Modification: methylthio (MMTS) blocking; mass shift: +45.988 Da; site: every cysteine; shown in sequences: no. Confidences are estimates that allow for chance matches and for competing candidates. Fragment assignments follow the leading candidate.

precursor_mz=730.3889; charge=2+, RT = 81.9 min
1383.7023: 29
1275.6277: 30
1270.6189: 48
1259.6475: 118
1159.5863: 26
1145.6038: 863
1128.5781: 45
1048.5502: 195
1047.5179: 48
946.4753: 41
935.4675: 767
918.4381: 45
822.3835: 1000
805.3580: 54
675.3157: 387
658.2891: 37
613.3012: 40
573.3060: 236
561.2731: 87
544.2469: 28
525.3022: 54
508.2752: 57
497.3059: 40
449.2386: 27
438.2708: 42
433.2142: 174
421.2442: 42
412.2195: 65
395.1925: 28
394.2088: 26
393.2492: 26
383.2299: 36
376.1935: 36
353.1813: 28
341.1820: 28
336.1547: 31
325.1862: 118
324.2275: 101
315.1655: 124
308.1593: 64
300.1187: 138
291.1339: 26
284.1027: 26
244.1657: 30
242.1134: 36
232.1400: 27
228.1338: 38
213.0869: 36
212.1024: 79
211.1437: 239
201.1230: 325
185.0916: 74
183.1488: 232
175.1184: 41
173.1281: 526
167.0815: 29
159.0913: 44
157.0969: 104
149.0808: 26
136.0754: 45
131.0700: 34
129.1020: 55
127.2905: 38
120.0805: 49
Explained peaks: 120.0805: imm. F, 173.1281: a2, 175.1184: y1, 183.1488: internal PL-CO, 201.1230: b2, 211.1437: internal PL, 212.1024: internal NP, 228.1338: internal LN, 232.1400: y2, 315.1655: b3, 324.2275: internal PLL, 325.1862: internal LNP, 376.1935: y4, 394.2088: b4-H2O, 395.1925: b4-NH3, 412.2195: b4, 433.2142: y5, 438.2708: internal LNPL, 497.3059: a5, 508.2752: b5-NH3, 525.3022: b5, 544.2469: y6-NH3, 561.2731: y6, 573.3060: y11++, 658.2891: y7-NH3, 675.3157: y7, 805.3580: y8-NH3, 822.3835: y8, 918.4381: y9-NH3, 935.4675: y9, 1048.5502: y10, 1128.5781: y11-NH3, 1145.6038: y11, 1259.6475: y12
What it could be:
1) SLNPLLFNQGGSGR	0.90
Mass error: +3.6 ppm
Intensity explained: 83%
Bond coverage: 11 of 13
Taxon: Marchantia polymorpha
Order not shown by the fragments: S1-L2, G11-S12

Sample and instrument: Sample origin: Marchantia polymorpha. Digestion was done with trypsin. The peptide ions were fragmented by HCD; the mass spectrometer was Orbitrap Exploris 480.